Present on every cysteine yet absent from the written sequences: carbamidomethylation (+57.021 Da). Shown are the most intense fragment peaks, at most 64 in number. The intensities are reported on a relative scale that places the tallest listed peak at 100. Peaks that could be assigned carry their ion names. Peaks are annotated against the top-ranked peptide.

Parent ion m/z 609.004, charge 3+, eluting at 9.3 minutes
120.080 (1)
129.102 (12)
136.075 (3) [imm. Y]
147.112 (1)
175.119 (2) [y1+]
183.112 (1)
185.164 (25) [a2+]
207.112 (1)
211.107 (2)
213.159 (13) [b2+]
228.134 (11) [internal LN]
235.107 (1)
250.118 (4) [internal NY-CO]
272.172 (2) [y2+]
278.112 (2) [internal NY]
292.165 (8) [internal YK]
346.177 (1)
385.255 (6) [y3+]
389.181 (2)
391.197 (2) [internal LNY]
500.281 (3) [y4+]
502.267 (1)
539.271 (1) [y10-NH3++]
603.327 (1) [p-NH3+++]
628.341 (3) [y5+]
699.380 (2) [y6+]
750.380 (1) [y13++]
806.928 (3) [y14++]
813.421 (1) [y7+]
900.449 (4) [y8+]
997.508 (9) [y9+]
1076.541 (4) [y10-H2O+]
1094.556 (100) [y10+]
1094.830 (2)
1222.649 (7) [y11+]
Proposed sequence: LVLNYKPPSNAQDLPR
Match probability: 99%
Calculated monoisotopic mass: 1823.9894 Da
Intensity explained: 90%
Cleavages seen: 13 of 15
Neutral mass: 1823.990 Da
Order not shown by the fragments: L1-V2, N4-Y5

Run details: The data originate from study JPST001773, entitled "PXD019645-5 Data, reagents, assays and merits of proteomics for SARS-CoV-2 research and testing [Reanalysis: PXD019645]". Proteolytic enzyme: trypsin. Instrument = Orbitrap Fusion Lumos.